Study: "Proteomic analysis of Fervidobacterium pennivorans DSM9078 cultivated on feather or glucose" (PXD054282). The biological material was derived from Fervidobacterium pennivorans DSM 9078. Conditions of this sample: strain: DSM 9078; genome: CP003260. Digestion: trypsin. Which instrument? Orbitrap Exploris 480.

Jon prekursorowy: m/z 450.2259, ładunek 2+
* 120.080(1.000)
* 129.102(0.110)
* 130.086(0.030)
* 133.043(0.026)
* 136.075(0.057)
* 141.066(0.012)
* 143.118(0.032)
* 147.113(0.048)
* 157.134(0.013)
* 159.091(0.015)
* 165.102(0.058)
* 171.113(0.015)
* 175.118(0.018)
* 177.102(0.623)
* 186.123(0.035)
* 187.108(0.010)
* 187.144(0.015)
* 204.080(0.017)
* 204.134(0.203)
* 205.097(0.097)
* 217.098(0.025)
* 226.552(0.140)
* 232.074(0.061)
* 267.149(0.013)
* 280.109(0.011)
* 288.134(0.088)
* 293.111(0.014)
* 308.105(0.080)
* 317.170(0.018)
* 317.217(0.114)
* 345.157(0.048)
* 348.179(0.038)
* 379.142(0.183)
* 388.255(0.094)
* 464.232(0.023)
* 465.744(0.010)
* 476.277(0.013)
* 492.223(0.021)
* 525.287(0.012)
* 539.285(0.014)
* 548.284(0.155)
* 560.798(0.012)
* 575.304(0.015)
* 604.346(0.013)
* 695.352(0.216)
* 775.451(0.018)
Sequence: GFFC[+57.0215]AIGK (confidence 99%)
PTMs: carbamidomethylation on C4 | Chemical formula: C42H62N10O10S | Monoisotopic mass: 898.4371 Da | Precursor mass error: +0.2 ppm | Share of listed intensity explained: 84% | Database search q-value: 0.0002 | Source protein: (2Fe-2S)-binding protein (Ferpe_0869, H9UBU0) | Residues: 57-64 | Taxon: Fervidobacterium pennivorans | Neutral mass: 898.437 Da
Ion assignments:
imm(F) 120.080
y(1)-18 129.102
y(1)-17 130.086
imm(C(cam)) 133.043
int(IG-28) 143.118
y(1) 147.113
int(IG) 171.113
a(2) 177.102
y(2)-18 186.123
y(2)-17 187.108
int(C[+57.0215]A-28) 204.080
y(2) 204.134
b(2) 205.097
int(C[+57.0215]A) 232.074
int(FC[+57.0215]-28) 280.109
int(FC[+57.0215]) 308.105
y(3) 317.217
int(C[+57.0215]AI) 345.157
y(6)(2+) 348.179
int(FC[+57.0215]A) 379.142
y(4) 388.255
int(FC[+57.0215]AI) 492.223
y(5) 548.284
y(6) 695.352